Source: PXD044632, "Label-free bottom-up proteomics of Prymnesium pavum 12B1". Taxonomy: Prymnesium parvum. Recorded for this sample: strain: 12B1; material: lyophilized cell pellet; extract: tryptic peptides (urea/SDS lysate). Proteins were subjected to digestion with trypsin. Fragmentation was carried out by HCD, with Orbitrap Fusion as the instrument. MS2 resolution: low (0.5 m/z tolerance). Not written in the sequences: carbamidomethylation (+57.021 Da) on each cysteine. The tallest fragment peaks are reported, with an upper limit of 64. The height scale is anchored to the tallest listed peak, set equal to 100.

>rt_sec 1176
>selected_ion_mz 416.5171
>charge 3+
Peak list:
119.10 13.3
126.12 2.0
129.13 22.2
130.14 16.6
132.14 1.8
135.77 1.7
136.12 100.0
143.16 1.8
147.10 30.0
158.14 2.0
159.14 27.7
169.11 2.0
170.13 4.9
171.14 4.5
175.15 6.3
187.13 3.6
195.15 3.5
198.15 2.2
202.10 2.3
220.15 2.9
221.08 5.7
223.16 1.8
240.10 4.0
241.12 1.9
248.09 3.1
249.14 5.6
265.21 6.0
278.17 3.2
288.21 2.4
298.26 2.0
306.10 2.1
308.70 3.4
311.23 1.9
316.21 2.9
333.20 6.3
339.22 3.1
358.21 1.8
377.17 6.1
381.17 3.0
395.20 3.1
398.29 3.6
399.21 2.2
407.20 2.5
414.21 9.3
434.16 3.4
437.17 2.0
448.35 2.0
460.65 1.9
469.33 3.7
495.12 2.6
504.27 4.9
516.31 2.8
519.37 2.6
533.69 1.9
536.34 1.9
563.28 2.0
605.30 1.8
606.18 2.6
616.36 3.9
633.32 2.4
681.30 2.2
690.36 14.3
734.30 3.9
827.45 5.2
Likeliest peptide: YEQHGEGNWK
Confidence: high, 99%
Other contenders: -
Modifications: none
Molecular formula: C55H74N16O18
Explained intensity: 57%
Protein match: H(+)-exporting diphosphatase (AB1Y20_003728, A0AB34J831)
Position in protein: 593-602
Neutral mass: 1246.529 Da
Peak assignments: 136.12: immonium Y | 147.10: y1 | 159.14: immonium W | 129.13: y1-18 | 690.36: y6 | 414.21: y7^2+ | 333.20: y2 | 265.21: a2 | 827.45: y7 | 504.27: y4 | 316.21: y2-17 | 633.32: y5